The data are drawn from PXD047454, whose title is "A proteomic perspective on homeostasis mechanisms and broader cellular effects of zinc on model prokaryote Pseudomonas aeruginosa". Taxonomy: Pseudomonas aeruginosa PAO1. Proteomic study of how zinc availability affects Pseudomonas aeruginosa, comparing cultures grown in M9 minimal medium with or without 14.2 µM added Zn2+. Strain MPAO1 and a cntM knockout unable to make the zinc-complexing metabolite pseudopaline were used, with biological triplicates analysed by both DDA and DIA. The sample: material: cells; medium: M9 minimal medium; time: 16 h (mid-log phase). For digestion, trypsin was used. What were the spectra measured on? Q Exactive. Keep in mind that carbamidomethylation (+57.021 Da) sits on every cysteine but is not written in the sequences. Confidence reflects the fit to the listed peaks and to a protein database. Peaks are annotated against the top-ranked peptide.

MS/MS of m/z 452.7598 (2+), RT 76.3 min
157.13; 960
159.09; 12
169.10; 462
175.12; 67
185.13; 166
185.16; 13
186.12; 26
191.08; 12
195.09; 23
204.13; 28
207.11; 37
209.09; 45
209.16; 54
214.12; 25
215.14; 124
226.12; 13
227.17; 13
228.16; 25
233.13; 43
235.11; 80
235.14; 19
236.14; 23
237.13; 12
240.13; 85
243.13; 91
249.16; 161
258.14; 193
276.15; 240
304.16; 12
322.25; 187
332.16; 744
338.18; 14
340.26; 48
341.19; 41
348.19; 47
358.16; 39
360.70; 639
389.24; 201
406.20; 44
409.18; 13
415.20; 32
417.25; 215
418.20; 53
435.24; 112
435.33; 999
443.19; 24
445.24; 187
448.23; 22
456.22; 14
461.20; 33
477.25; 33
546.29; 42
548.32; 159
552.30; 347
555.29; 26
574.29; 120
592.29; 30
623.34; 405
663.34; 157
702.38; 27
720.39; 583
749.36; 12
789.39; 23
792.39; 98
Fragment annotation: y2 +EK 276.15, y3 +I 389.24, y4 +Y 552.30, y5 +A 623.34, y6 +P 720.39, y6²⁺ 360.70, b2 +AL 185.13, y2-H2O 258.14, y6-H2O 702.38, a2 157.13, PA internal 169.10, AY-CO internal 207.11, IE-CO internal 215.14, AY internal 235.11, IE internal 243.13, PAY internal 332.16, AYI internal 348.19, YIE internal 406.20, LPAY internal 445.24, PAYIE internal 574.29
Match: ALPAYIEK
Reliability: 0.99
Monoisotopic mass: 903.5066 Da; Mass error: -1.7 ppm; Bonds covered: 5 of 7; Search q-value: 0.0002; Source protein: Ribonucleoside-diphosphate reductase (nrdA, Q9I4I1); Protein positions: 257-264; Observed mass: 903.505 Da